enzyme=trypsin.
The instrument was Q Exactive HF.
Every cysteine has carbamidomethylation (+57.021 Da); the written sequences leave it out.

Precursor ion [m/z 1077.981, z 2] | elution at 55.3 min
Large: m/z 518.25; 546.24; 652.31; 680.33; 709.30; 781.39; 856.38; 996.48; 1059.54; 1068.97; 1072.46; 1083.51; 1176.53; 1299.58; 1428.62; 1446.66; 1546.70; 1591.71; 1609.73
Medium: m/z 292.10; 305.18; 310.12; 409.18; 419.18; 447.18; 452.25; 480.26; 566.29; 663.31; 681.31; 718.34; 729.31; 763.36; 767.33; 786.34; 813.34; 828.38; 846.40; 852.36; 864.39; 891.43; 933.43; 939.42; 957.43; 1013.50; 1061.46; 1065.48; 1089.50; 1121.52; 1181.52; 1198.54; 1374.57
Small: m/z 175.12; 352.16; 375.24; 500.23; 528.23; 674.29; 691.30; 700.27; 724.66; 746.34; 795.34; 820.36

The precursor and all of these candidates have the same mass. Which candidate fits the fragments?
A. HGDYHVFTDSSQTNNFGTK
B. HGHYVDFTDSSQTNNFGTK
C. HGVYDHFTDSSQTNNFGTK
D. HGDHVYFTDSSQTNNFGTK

D, namely HGDHVYFTDSSQTNNFGTK. Tally of matched b and y ions: 18 for A, 17 for B, 17 for C and 21 for D.

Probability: 99%
Peak identities: 305.18 is y3, 452.25 is y4, 566.29 is y5, 680.33 is y6, 781.39 is y7, 996.48 is y9, 1083.51 is y10, 1198.54 is y11, 1299.58 is y12, 1446.66 is y13, 1609.73 is y14, 310.12 is b3, 447.18 is b4, 546.24 is b5, 709.30 is b6, 856.38 is b7, 957.43 is b8, 1072.46 is b9, 1374.57 is b12, 795.34 is b14^2+, 852.36 is b15^2+, 663.31 is y6-NH3, 891.43 is y8-H2O, 1181.52 is y11-NH3, 1591.71 is y14-H2O, 292.10 is b3-H2O, 528.23 is b5-H2O, 691.30 is b6-H2O, 939.42 is b8-H2O, 729.31 is b13-H2O^2+, 419.18 is a4, 518.25 is a5, 681.31 is a6, 828.38 is a7, 1068.97 is parent-H2O^2+, 352.16 is int. DHV, 409.18 is int. GDHV